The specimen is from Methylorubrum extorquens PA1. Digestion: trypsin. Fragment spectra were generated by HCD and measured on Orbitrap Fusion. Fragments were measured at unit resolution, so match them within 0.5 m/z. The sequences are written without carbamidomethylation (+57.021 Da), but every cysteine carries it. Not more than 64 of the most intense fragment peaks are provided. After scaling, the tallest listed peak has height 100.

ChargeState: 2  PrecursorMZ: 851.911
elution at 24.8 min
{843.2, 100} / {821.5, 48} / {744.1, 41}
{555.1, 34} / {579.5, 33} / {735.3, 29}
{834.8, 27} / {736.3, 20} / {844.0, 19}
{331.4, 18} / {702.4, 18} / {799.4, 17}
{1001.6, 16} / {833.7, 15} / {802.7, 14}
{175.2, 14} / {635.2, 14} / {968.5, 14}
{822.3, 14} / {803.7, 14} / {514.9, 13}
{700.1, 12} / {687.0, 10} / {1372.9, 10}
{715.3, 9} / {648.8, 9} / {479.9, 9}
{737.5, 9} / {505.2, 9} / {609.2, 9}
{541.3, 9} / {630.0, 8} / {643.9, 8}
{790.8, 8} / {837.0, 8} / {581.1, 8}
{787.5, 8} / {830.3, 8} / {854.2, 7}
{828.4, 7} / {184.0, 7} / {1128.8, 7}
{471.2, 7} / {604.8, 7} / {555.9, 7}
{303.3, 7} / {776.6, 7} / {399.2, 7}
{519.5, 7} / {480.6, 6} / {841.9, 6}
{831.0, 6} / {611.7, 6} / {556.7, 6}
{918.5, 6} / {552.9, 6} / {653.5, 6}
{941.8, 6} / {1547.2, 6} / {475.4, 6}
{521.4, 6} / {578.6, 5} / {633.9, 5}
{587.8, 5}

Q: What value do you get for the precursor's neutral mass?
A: Subtract 1.00728 from the m/z and multiply the result by 2: 1701.807 Da.

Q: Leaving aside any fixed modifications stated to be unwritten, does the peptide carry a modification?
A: No, none to report.

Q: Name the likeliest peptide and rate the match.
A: SETVERHEFGAEVGR, 99%

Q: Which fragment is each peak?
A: 843.2 -> prec-H2O^2 | 821.5 -> b7-H2O | 744.1 -> y13^2 | 579.5 -> y10^2 | 735.3 -> y7 | 331.4 -> y3 | 702.4 -> b6 | 1001.6 -> y9 | 175.2 -> y1 | 635.2 -> y11-H2O^2 | 968.5 -> b8 | 822.3 -> b7-H2O 13C | 687.0 -> b12^2 | 1372.9 -> b12 | 643.9 -> y11^2 | 399.2 -> b4-H2O

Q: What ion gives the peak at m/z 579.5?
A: The ion observed at m/z 579.5 is y10^2. It represents the last 10 residues (RHEFGAEVGR), charge 2+.

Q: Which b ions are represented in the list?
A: b6, b8 and b12.

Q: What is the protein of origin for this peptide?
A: Chaperone protein HtpG (htpG, A9W1H7), residues 2 to 16.

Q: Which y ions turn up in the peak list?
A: y1, y3, y7, y9, y10, y11 and y13.